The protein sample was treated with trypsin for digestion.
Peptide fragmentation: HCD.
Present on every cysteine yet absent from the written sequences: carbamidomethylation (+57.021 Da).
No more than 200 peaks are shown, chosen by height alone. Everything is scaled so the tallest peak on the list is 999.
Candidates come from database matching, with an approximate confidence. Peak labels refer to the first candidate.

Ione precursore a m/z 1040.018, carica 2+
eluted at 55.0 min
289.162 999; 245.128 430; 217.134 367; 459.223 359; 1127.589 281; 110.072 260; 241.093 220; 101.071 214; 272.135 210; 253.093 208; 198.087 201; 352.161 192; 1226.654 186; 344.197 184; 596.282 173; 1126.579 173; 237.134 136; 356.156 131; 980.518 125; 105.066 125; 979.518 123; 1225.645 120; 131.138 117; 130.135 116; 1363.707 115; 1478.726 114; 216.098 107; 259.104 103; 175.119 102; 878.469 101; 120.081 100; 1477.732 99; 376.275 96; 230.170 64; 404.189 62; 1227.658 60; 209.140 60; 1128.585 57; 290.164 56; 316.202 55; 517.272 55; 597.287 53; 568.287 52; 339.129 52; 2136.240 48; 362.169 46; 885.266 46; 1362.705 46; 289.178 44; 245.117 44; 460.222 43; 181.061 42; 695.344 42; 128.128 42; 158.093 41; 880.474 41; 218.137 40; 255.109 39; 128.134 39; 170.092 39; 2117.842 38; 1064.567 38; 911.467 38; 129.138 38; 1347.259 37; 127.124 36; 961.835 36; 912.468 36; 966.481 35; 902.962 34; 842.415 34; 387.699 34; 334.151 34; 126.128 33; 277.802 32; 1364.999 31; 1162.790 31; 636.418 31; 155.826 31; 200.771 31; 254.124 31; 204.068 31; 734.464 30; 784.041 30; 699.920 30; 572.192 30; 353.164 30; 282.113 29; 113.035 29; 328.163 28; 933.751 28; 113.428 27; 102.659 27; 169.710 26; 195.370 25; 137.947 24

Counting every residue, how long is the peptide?
A total of 17 residues.

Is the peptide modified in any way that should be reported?
Yes, it has carbamylation on the N-terminus.

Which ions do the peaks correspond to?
[(175.119, "y1 +R"), (289.162, "y2 +N"), (404.189, "y3 +D"), (517.272, "y4 +L"), (878.469, "y7 +FTI"), (979.518, "y8 +T"), (1126.579, "y9 +F"), (1225.645, "y10 +V"), (1362.705, "y11 +H"), (1477.732, "y12 +D"), (259.104, "b2 +(+43.01)-SQ"), (356.156, "b3 +P"), (158.093, "y1-NH3"), (272.135, "y2-NH3"), (966.481, "y16-NH3++"), (241.093, "b2-H2O"), (339.129, "b3-NH3"), (328.163, "a3"), (344.197, "internal-PFV"), (352.161, "internal-VDH"), (362.169, "internal-FVD"), (459.223, "internal-PFVD"), (596.282, "internal-PFVDH"), (101.071, "imm. Q"), (110.072, "imm. H"), (120.081, "imm. F"), (290.164, "y2 isotope"), (353.164, "internal-VDH isotope"), (597.287, "internal-PFVDH isotope"), (980.518, "y8 isotope"), (1478.726, "y12 isotope")]

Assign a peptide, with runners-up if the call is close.
  (+43.01)-SQPFVDHVFTFTILDNR [0.99]

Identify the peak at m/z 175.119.
m/z 175.119 is assigned as y1, that is, the last residue (R), charge 1+.

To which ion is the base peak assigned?
The annotation at m/z 289.162 is y2, which stands for the last 2 residues (NR), charge 1+.

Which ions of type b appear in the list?
b2 and b3.

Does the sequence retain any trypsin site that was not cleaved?
No missed cleavages.